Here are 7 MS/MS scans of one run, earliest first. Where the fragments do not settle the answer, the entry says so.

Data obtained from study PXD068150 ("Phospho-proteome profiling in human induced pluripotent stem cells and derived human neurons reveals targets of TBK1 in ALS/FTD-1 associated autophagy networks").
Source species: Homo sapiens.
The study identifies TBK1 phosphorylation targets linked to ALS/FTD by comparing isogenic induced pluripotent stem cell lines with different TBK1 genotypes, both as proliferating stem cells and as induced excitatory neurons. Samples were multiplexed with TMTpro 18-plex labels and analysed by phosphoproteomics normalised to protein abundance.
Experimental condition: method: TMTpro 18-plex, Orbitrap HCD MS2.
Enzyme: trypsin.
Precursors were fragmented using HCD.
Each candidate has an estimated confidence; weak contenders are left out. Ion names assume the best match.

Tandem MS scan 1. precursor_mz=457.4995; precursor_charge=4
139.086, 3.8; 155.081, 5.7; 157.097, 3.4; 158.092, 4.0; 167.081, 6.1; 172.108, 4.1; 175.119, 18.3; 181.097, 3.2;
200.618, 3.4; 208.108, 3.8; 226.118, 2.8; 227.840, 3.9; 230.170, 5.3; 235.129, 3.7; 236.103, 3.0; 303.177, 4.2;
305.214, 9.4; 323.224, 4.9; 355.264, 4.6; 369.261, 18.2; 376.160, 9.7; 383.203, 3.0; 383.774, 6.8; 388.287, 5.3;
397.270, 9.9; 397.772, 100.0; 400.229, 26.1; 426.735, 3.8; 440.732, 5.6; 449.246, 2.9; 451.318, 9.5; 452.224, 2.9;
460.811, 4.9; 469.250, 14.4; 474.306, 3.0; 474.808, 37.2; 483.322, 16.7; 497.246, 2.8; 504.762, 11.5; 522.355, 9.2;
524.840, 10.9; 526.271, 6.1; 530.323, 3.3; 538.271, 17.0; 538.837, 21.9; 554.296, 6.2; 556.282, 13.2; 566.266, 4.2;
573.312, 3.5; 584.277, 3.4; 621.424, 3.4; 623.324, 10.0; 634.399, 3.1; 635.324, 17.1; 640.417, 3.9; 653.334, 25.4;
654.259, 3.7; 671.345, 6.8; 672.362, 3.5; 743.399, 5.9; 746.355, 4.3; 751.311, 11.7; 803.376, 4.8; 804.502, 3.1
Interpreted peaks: 175.119 y1+ +R; 303.177 y2+ +Q; 400.229 y3+ +P; 200.618 y3++; 654.259 y5+ +SS[Phospho]; 751.311 y6+ +P; 376.160 y6++; 369.261 b1++ +[TMTpro]-K[TMTpro]; 397.772 b2++ +G; 474.808 b4++ +PG; 538.837 b5++ +Q; 158.092 y1-NH3+; 383.203 y3-NH3+; 469.250 y4-H3PO4+; 235.129 y4-H3PO4++; 556.282 y5-H3PO4+; 653.334 y6-H3PO4+; 530.323 b5-NH3++; 155.081 internal GP; 226.118 internal QP; 305.214 cleaved tag
Candidate: [TMTpro]-K[TMTpro]GPGQPSS[Phospho]PQR
Probability correct: 98%
Share of listed intensity explained: 57%
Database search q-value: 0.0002
Neutral mass: 1825.969 Da

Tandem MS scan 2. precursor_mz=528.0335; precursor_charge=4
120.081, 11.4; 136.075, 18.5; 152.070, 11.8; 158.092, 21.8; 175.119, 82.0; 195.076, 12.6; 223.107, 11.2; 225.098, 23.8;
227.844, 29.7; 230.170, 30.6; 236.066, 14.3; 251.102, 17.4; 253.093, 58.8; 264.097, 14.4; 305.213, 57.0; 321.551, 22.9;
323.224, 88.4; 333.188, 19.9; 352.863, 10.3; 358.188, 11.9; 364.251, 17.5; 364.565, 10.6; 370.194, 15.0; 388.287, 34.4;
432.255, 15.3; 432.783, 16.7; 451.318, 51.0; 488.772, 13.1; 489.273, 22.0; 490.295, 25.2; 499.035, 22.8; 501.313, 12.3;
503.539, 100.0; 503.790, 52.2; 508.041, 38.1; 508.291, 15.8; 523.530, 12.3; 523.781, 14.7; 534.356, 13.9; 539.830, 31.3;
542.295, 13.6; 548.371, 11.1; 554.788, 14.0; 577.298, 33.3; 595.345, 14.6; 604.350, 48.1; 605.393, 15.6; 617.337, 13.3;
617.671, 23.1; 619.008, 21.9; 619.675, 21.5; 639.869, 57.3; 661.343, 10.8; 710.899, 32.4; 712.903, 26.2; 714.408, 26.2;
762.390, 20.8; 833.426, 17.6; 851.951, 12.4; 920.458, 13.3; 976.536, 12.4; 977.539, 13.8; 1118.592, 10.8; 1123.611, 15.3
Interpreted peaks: 175.119 y1+ +R; 501.313 y4+ +NLV; 661.343 y5+ +C[Carbamidomethyl]; 762.390 y6+ +T; 833.426 y7+ +A; 920.458 y8+ +S; 158.092 y1-NH3+; 503.539 p-H3PO4++++; 523.530 p-H2O++++; 523.781 p-NH3++++; 305.213 cleaved tag; 503.790 p-H3PO4++++ isotope
Candidate: [TMTpro]-RK[TMTpro]S[Phospho]ESATC[Carbamidomethyl]NLVR
Probability correct: 80%
Alternative assignments: [TMTpro]-RK[TMTpro]SES[Phospho]ATC[Carbamidomethyl]NLVR (15%)
Positional isomers that this scan does not fully resolve.
Neutral mass: 2108.105 Da

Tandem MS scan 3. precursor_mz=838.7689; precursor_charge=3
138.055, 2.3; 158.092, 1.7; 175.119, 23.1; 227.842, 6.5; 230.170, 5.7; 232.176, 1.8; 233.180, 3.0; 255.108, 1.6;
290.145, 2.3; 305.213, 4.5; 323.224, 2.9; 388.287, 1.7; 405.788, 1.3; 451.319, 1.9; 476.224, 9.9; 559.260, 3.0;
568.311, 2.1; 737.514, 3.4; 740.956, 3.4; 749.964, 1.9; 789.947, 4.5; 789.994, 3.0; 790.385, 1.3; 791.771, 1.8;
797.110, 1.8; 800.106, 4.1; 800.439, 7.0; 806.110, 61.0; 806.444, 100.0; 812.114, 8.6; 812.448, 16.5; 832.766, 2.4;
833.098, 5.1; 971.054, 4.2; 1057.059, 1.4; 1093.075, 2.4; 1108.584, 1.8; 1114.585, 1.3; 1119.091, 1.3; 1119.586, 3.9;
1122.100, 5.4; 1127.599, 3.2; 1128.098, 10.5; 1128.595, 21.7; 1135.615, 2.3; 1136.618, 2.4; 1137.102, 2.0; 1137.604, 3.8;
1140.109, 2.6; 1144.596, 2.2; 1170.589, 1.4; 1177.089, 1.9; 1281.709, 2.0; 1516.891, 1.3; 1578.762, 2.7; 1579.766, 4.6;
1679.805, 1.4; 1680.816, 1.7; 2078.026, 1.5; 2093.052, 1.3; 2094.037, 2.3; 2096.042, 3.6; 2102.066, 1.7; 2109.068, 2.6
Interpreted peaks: 175.119 y1+ +R; 290.145 y2+ +D; 476.224 y3+ +W; 737.514 b1+ +[TMTpro]-K[TMTpro]; 1281.709 b6+; 1170.589 b12++; 158.092 y1-NH3+; 559.260 y4-H3PO4+; 1135.615 y7-H3PO4+; 568.311 y7-H3PO4++; 1578.762 y11-H3PO4+; 1679.805 y12-H3PO4+; 971.054 b10-H3PO4++; 806.110 p-H3PO4+++; 832.766 p-H2O+++; 833.098 p-NH3+++; 305.213 cleaved tag; 806.444 p-H3PO4+++ isotope; 1136.618 y7-H3PO4+ isotope; 1579.766 y11-H3PO4+ isotope; 1680.816 y12-H3PO4+ isotope
Candidate: [TMTpro]-K[TMTpro]TPC[Carbamidomethyl]GEGSK[TMTpro]T[Phospho]WDR
Probability correct: 75%
Alternative assignments: [TMTpro]-K[TMTpro]TPC[Carbamidomethyl]GEGS[Phospho]K[TMTpro]TWDR (25%)
Positional isomers that this scan does not fully resolve.
Neutral mass: 2513.285 Da

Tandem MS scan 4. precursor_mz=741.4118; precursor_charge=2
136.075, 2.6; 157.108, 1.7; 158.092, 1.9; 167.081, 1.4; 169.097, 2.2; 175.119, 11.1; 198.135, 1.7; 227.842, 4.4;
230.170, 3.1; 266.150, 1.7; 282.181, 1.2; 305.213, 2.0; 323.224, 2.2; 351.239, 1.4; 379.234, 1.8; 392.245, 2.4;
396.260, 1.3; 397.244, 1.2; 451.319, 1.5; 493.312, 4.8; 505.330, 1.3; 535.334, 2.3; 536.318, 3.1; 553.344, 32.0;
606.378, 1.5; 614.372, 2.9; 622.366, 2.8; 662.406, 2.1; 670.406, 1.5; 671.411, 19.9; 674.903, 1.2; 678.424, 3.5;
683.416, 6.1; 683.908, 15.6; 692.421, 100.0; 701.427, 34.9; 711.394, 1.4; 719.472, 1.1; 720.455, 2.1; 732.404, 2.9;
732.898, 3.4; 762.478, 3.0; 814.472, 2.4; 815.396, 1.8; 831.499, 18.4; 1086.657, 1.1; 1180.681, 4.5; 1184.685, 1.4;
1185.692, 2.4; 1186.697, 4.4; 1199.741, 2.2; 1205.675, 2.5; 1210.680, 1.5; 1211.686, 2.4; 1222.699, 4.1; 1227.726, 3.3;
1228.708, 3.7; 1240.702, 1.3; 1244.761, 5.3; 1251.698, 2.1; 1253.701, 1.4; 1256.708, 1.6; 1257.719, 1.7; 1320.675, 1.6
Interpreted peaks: 175.119 y1+ +R; 553.344 y5+; 392.245 b1+ +[TMTpro]-S; 505.330 b2+ +L; 606.378 b3+ +T; 762.478 b4+ +R; 157.108 y1-H2O+; 158.092 y1-NH3+; 536.318 y5-NH3+; 622.366 y6-H3PO4+; 831.499 b5-H3PO4+; 692.421 p-H3PO4++; 732.404 p-H2O++; 732.898 p-NH3++; 169.097 internal PA; 266.150 internal PPA; 282.181 internal PAI; 379.234 internal PPAI; 305.213 cleaved tag
Candidate: [TMTpro]-SLTRS[Phospho]PPAIR
Probability correct: 99%
Share of listed intensity explained: 53%
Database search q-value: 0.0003
Neutral mass: 1480.809 Da

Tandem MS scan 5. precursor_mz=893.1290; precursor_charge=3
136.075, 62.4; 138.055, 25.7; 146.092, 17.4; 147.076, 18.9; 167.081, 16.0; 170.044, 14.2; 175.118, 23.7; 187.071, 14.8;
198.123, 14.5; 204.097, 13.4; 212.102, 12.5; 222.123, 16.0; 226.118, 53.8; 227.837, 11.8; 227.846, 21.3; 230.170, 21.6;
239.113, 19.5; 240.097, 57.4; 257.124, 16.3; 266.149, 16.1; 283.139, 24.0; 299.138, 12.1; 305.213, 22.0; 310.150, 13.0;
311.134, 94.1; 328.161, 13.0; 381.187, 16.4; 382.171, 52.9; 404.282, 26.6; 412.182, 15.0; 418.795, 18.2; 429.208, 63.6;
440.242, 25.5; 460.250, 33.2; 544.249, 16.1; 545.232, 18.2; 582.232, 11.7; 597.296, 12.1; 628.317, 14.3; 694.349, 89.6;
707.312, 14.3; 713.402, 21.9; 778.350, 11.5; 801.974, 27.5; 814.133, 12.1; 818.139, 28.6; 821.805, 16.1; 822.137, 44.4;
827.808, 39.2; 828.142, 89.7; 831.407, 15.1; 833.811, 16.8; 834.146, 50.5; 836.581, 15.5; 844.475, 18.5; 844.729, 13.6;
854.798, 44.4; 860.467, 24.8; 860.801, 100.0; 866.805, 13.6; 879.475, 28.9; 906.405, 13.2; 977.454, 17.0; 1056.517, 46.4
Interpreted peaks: 175.118 y1+ +R; 460.250 y4+ +PST; 713.402 y6+ +PR; 977.454 y8+ +PS[Phospho]; 404.282 b1+ +[TMTpro]-V; 836.581 b2+ +K[TMTpro]; 418.795 b2++; 879.475 y8-H3PO4+; 440.242 y8-H3PO4++; 801.974 b12-H3PO4++; 860.467 p-H3PO4+++; 305.213 cleaved tag
Candidate: [TMTpro]-VK[TMTpro]PVGAAGGSST[Phospho]PS[Phospho]PRPSTR
Probability correct: 75%
Alternative assignments: [TMTpro]-VK[TMTpro]PVGAAGGSS[Phospho]TPS[Phospho]PRPSTR (5%); [TMTpro]-VK[TMTpro]PVGAAGGS[Phospho]STPS[Phospho]PRPSTR (5%)
Positional isomers that this scan does not fully resolve.
Neutral mass: 2676.365 Da

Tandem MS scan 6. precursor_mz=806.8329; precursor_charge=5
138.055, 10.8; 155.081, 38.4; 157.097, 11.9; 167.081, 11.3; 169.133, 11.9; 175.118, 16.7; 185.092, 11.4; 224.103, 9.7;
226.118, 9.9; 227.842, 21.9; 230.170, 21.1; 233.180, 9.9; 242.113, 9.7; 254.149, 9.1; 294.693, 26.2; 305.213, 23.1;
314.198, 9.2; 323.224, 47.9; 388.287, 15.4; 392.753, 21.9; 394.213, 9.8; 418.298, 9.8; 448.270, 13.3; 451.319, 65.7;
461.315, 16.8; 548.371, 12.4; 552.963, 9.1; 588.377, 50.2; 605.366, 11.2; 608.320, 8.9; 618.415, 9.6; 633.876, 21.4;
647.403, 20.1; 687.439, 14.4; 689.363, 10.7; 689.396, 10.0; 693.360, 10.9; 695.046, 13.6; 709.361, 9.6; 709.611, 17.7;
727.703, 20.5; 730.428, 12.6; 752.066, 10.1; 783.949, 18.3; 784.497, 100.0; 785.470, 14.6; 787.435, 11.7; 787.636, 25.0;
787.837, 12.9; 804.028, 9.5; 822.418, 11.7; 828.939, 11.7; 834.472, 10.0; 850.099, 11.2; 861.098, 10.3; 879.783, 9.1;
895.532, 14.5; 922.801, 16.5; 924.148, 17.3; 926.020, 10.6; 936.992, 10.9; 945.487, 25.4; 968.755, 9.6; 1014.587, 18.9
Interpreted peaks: 451.319 y1+ +K[TMTpro]; 588.377 y2+ +H; 294.693 y2++; 687.439 y3+ +V; 784.497 y4+ +P; 392.753 y4++; 605.366 y8++; 633.876 y9++ +G; 783.949 y12++ +TAQ; 926.020 y15++ +GNI; 461.315 b1+ +[TMTpro]-R; 828.939 b8++; 552.963 b8+++; 689.363 b12+++; 895.532 y5-NH3+; 448.270 y5-NH3++; 689.396 y10-NH3++; 314.198 b3-H3PO4++; 394.213 b4-H3PO4++; 155.081 internal GP; 157.097 internal PS-CO; 167.081 internal PS-H2O; 185.092 internal PS; 224.103 internal GPS-H2O; 226.118 internal PQ; 242.113 internal GPS; 305.213 cleaved tag
Candidate: [TMTpro]-RPS[Phospho]C[Carbamidomethyl]PLK[TMTpro]EPSPQNGNITAQGPSIQPVHK[TMTpro]
Probability correct: 90%
Share of listed intensity explained: 51%
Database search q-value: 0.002
Neutral mass: 4029.128 Da

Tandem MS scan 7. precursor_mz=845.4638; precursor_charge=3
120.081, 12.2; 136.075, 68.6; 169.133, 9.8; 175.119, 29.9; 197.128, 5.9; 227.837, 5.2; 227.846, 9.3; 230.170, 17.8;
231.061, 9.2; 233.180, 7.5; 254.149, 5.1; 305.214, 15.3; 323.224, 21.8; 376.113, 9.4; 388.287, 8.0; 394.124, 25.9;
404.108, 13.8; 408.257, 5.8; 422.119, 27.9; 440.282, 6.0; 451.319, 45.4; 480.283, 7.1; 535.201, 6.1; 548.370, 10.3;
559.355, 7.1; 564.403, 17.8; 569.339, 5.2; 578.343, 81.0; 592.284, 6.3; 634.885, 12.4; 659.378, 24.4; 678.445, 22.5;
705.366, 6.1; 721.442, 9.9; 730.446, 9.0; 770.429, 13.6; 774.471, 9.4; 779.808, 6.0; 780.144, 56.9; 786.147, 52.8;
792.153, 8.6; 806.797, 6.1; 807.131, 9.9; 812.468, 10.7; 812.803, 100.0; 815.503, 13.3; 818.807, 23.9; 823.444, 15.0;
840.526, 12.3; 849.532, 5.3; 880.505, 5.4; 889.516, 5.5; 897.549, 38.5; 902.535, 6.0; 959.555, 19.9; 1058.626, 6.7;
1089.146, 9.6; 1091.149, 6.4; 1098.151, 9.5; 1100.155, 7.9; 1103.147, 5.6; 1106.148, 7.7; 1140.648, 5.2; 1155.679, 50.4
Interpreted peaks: 175.119 y1+ +R; 559.355 y5+; 897.549 y8+ +PLQ; 889.516 y13++; 440.282 y8-H2O++; 840.526 y13-H3PO4++; 880.505 y13-H2O++; 659.378 b3-H3PO4+; 770.429 b8-H3PO4++; 812.803 p-H3PO4+++; 305.214 cleaved tag
Candidate: [TMTpro]-ERS[Phospho]PALK[TMTpro]S[Phospho]PLQSVVVR
Probability correct: 90%
Share of listed intensity explained: 23%
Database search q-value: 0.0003
Neutral mass: 2533.370 Da